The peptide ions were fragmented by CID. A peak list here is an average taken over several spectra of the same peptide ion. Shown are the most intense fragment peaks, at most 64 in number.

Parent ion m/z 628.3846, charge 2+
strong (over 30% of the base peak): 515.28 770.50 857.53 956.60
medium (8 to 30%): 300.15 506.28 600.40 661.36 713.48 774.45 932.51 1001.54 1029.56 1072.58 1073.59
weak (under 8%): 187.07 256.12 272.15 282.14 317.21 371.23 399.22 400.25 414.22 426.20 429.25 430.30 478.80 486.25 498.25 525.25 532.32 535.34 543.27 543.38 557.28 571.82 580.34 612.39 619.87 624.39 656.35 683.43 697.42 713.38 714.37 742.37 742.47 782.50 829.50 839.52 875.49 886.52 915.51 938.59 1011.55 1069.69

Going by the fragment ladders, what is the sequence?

Precursor: m/z 628.3846; charge: 2+; neutral mass: 1254.755 Da.

Reading from the C-terminal end, the y series starts at water plus a proton (19.018):
y ion 317.21: +298.19 = a gap, not read here
y ion 430.30: +113.09 = L/I
y ion 543.38: +113.08 = L/I
y ion 600.40: +57.02 = G
y ion 713.48: +113.08 = L/I
y ion 770.50: +57.02 = G
y ion 857.53: +87.03 = S
y ion 956.60: +99.07 = V
y ion 1069.69: +113.09 = L/I
Between the last y ion and the whole peptide (MH+): 186.07 = possibly W, or A + D, or E + G

The b ions, taken from the N-terminus, build up from a proton (1.007):
b ion 187.07: +186.06 = possibly W, or A + D, or E + G
b ion 300.15: +113.08 = L/I
b ion 399.22: +99.07 = V
b ion 486.25: +87.03 = S
b ion 543.27: +57.02 = G
b ion 656.35: +113.08 = L/I
b ion 713.38: +57.03 = G

These singly charged ions give only part of the sequence: <gap 186.06>LVSGLGLL<gap 298.19>. Any L could be I.

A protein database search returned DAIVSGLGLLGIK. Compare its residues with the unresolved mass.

186.06 = DA (calculated 186.064)
298.19 = GIK (calculated 298.200)
Peptide mass: 1254.755 Da (calculated).

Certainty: 0.99
Fragment matches:
| m/z | ion |
|---|---|
| 187.07 | b2 |
| 272.15 | a3 |
| 282.14 | b3-H2O |
| 300.15 | b3 |
| 317.21 | y3 |
| 371.23 | a4 |
| 399.22 | b4 |
| 430.30 | y4 |
| 478.80 | y10^2 |
| 486.25 | b5 |
| 525.25 | b6-H2O |
| 535.34 | y11^2 |
| 543.27 | b6 |
| 543.38 | y5 |
| 600.40 | y6 |
| 619.87 | parent-NH3^2 |
| 656.35 | b7 |
| 713.38 | b8 |
| 713.48 | y7 |
| 770.50 | y8 |
| 839.52 | y9-H2O |
| 857.53 | y9 |
| 938.59 | y10-H2O |
| 956.60 | y10 |
| 1069.69 | y11 |